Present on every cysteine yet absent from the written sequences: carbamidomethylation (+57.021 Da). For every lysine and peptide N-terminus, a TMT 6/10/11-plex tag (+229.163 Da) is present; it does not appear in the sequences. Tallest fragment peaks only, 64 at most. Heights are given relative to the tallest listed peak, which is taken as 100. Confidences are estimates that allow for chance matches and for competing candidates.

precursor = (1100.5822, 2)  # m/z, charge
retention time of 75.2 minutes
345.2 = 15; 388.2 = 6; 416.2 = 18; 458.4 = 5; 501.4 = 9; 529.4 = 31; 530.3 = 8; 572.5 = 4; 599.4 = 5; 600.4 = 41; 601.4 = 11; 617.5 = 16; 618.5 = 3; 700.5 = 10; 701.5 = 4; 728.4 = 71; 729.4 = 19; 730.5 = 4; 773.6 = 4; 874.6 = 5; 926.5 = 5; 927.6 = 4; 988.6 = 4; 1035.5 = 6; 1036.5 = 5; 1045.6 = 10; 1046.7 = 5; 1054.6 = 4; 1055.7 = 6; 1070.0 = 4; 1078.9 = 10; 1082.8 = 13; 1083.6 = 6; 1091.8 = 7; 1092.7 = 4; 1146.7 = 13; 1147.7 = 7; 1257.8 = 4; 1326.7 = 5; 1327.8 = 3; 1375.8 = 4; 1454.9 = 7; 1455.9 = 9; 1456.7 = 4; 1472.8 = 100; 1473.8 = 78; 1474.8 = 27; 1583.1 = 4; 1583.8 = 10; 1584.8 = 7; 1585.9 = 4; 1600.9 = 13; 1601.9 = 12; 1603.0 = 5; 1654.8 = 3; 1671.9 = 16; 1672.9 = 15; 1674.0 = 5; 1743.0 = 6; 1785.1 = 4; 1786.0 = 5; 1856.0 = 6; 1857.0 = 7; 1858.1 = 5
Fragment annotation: 345.2 (b1+), 388.2 (a2+), 416.2 (b2+), 458.4 (y4+), 501.4 (a3+), 529.4 (b3+), 530.3 (b3+ isotope), 572.5 (a4+), 600.4 (b4+), 601.4 (b4+ isotope), 700.5 (a5+), 728.4 (b5+), 729.4 (b5+ isotope), 773.6 (y6+), 874.6 (y7+), 926.5 (b7+), 988.6 (y8+), 1045.6 (y9+), 1046.7 (y9+ isotope), 1054.6 (b8+), 1091.8 (precursor-H2O++), 1146.7 (y10+), 1147.7 (y10+ isotope), 1257.8 (y11-NH3+), 1326.7 (b11+), 1327.8 (b11+ isotope), 1375.8 (y12+), 1454.9 (y13-H2O+), 1472.8 (y13+), 1473.8 (y13+ isotope), 1583.8 (y14-NH3+), 1584.8 (y14-NH3+ isotope), 1600.9 (y14+), 1601.9 (y14+ isotope), 1654.8 (y15-NH3+), 1671.9 (y15+), 1672.9 (y15+ isotope), 1743.0 (b14+), 1856.0 (y17+), 1857.0 (y17+ isotope)
Call: DALAQPTQTGNTWEVALR
Match confidence: almost certain, 99%
Molecular formula: C93[13C]4H155N26[15N]O31 | Precursor mass error: +0.5 ppm | Share of listed intensity explained: 79% | Bonds covered: 13 of 17 | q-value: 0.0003 | Neutral mass: 2199.150 Da

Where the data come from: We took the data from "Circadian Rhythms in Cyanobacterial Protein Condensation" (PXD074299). The sample was taken from Synechococcus elongatus PCC 7942 = FACHB-805. Experimental condition: strain: PCC 7942; time: dawn; extract: insoluble pellet fraction. The protease used was trypsin. Which instrument and fragmentation? Orbitrap Fusion Lumos and CID. Fragment tolerance: 0.5 m/z.